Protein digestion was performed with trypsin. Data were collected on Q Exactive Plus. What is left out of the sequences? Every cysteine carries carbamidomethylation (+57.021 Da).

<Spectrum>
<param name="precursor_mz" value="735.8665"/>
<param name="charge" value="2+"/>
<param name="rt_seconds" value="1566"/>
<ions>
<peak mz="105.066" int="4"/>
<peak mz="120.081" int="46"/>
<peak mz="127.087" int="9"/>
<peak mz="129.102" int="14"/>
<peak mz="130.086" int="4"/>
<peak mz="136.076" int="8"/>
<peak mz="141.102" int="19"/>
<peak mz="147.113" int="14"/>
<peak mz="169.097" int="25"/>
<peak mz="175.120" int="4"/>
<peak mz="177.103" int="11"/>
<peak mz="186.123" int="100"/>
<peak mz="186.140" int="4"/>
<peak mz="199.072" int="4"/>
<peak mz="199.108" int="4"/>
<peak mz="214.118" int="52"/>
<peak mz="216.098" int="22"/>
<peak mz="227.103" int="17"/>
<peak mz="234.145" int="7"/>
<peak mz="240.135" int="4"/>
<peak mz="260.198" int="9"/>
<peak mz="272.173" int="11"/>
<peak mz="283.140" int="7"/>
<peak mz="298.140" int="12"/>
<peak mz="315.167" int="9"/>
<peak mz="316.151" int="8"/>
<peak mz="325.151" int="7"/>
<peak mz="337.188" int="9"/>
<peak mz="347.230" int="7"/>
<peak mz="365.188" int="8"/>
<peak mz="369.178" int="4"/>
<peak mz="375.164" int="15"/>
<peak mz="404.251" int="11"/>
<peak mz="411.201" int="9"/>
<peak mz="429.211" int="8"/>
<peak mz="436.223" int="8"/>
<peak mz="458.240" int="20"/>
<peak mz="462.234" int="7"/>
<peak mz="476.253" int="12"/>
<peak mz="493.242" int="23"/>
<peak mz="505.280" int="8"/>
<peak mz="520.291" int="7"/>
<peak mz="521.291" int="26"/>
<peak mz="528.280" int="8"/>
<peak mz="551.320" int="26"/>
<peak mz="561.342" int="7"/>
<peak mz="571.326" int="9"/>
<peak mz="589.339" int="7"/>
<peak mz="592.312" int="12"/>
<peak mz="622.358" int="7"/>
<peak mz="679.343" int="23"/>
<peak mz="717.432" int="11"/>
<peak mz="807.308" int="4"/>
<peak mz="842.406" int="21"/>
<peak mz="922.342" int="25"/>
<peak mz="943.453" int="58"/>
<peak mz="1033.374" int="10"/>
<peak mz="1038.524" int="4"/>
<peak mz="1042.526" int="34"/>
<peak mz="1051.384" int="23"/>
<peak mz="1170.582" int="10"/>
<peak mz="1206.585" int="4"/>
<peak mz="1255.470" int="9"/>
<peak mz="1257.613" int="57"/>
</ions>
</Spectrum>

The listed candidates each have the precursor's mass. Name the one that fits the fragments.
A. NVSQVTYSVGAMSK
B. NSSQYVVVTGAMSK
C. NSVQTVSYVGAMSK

Best fit: A
Matched fragment ions of the b and y series: 15 for A, 5 for B and 10 for C.

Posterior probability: 99%
Labelled peaks: y1-H2O+ at 129.102; y1-NH3+ at 130.086; imm(Y) at 136.076; y1+ at 147.113; a2+ at 186.123; b2+ at 214.118; internal-SQ at 216.098; y2+ at 234.145; b3-H2O+ at 283.140; internal-VSQ at 315.167; y3+ at 365.188; b4-H2O+ at 411.201; b4+ at 429.211; y4+ at 436.223; y5+ at 493.242; b5+ at 528.280; y6+ at 592.312; y7+ at 679.343; y8+ at 842.406; y9+ at 943.453; y10+ at 1042.526; y11+ at 1170.582; y12+ at 1257.613